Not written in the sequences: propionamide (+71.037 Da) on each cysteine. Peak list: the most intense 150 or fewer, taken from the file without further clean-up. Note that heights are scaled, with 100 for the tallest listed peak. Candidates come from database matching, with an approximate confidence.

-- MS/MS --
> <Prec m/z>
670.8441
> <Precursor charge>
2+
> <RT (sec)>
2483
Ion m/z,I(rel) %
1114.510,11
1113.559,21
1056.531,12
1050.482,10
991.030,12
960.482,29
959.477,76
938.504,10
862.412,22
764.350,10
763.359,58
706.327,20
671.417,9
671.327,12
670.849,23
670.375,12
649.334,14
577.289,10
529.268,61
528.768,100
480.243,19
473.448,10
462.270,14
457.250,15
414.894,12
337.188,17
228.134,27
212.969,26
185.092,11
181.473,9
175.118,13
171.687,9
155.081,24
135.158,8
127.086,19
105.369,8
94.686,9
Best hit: LNGPPVGEDSLSR
Confidence in the match: confident
Runners-up: none in contention
Mods: none | Formula: C56H93N17O21 | Theoretical neutral mass: 1339.6732 Da | Backbone bonds with an ion: 9 of 12 | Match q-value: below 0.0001 | Observed mass: 1339.674 Da | Residues whose order the peaks leave open: L1-N2, S10-S12
Fragment annotation:
- int(GP-CO), 127.086
- int(GP), 155.081
- y1, 175.118
- b2, 228.134
- y4, 462.270
- y9++, 480.243
- y10++, 528.768
- y10++ isotope, 529.268
- y5, 577.289
- y6, 706.327
- y7, 763.359
- y8, 862.412
- y9, 959.477
- y9 isotope, 960.482
- y10, 1056.531
- y11, 1113.559

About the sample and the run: Material from Bos taurus was analysed. Experimental condition: strain: German Holstein; material: kidney cortex and medulla; medium: total mixed ration, 15% crude protein. Proteolytic enzyme: trypsin. The mass spectrometer used for acquisition was Q Exactive HF.